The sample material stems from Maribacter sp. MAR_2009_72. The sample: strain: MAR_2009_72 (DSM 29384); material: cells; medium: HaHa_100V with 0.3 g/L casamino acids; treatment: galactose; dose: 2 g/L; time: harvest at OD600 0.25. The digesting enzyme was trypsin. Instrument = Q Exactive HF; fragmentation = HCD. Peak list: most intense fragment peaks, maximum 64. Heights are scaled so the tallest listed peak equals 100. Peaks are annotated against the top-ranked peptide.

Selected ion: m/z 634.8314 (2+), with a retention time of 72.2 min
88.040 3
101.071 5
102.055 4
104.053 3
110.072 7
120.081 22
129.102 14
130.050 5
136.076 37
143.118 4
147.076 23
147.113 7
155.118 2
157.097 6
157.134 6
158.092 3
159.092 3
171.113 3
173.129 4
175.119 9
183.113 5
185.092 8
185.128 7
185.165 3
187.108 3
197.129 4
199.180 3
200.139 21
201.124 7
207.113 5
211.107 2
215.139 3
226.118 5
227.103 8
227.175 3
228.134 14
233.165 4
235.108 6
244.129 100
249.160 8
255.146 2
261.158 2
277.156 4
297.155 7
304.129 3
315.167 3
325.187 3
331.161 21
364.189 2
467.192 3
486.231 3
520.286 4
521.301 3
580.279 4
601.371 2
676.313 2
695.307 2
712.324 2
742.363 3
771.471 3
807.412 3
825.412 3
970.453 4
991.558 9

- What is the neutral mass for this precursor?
  M = (m/z − 1.00728) × 2 = 1267.648 Da.

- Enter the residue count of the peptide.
  It contains 11 residues.

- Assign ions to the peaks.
  y1 147.076
y2 244.129
y3 331.161
b2 228.134
b3 315.167
b6 712.324
b7 825.412
y1-NH3 130.050
y2-H2O 226.118
y2-NH3 227.103
b2-NH3 211.107
b3-H2O 297.155
b6-NH3 695.307
a2 200.139
internal-SP-CO 157.097
internal-LS-CO 173.129
internal-LS-H2O 183.113
internal-SP 185.092
internal-II-CO 199.180
internal-LS 201.124
internal-SF-CO 207.113
internal-II 227.175
internal-SF 235.108
internal-YI-CO 249.160
internal-YI 277.156
internal-SYI 364.189
immonium Q 101.071
immonium F 120.081
immonium Y 136.076

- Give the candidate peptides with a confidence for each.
  NLSFSYIISPQ
P(correct): 99%

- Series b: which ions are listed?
  b2, b3, b6 and b7.

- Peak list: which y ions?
  y1, y2 and y3.

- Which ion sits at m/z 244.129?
  m/z 244.129 represents y2, namely the last 2 residues (PQ), charge 1+.

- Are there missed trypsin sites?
  Count: 0.